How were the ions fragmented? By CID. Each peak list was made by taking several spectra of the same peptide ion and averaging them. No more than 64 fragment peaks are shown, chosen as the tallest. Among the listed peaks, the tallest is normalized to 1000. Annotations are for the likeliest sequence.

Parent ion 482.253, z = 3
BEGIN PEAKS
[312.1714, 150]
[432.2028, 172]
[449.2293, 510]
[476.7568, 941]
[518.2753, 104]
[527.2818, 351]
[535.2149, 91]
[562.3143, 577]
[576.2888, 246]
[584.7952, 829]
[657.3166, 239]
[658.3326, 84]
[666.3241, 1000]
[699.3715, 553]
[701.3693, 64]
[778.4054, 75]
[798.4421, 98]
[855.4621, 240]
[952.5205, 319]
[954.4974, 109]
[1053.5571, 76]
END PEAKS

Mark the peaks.
312.1714 → y2
449.2293 → y3
562.3143 → y4
699.3715 → y5
798.4421 → y6
855.4621 → y7
952.5205 → y8
476.7568 → y8++
1053.5571 → y9
527.2818 → y9++
584.7952 → y10++
666.3241 → y11++
432.2028 → y3-NH3
518.2753 → y9-H2O++
576.2888 → y10-NH3++
657.3166 → y11-H2O++

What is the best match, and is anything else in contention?
#1 LYDTPGVHLHHR	0.99

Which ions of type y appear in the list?
y2, y3, y4, y5, y6, y7, y8, y9, y10 and y11.

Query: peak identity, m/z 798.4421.
m/z 798.4421 is due to y6, that is, the last 6 residues (VHLHHR), charge 1+.

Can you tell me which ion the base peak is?
That peak, m/z 666.3241, is y11++: the last 11 residues (YDTPGVHLHHR), charge 2+.